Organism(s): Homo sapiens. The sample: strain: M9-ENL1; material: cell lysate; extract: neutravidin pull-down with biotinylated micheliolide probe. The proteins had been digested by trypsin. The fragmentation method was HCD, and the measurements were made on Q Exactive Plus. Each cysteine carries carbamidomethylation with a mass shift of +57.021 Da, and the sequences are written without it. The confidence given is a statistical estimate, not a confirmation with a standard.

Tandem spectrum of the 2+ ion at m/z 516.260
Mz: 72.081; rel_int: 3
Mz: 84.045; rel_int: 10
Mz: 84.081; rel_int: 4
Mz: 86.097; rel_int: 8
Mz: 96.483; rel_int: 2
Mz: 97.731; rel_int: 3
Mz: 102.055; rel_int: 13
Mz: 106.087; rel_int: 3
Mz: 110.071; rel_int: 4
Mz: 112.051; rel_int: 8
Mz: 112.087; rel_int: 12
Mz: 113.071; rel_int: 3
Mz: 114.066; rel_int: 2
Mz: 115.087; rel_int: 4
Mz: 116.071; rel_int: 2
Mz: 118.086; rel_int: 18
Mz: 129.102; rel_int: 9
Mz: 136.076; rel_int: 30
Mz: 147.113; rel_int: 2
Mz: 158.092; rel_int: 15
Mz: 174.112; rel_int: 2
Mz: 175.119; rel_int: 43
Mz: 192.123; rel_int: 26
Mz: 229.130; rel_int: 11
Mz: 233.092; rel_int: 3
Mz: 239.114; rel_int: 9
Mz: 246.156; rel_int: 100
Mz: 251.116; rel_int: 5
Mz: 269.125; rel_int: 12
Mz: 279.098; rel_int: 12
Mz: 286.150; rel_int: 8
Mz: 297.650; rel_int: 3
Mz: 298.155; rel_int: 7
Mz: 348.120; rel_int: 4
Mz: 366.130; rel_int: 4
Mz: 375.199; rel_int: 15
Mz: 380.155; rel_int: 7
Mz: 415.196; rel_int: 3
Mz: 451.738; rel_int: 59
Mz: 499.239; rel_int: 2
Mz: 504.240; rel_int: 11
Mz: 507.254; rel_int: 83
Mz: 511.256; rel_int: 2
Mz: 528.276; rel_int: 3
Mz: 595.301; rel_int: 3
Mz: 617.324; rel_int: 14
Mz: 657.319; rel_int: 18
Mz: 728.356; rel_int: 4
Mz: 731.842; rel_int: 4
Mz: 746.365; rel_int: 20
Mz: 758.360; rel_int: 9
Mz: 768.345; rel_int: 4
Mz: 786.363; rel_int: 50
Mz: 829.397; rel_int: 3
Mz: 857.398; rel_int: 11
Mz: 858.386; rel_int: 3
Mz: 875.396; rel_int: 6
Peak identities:
175.12  y1
246.16  y2
375.20  y3
504.24  y4
617.32  y5
746.37  y6
451.74  y7²⁺
286.15  b2
415.20  b3
528.28  b4
657.32  b5
786.36  b6
857.40  b7
158.09  y1-NH3
229.13  y2-NH3
728.36  y6-H2O
269.13  b2-NH3
768.35  b6-H2O
102.06  a1
507.25  parent-H2O²⁺
84.05  Imm-E-H2O
86.10  Imm-L/I
112.09  Imm-R-NH3
Candidates, best first:
- ERELEEAR (confidence 99%)
Formula: C41H70N14O17 | Cleavages seen: 7 of 7 | Observed mass: 1030.505 Da | Stretches of unproven order: none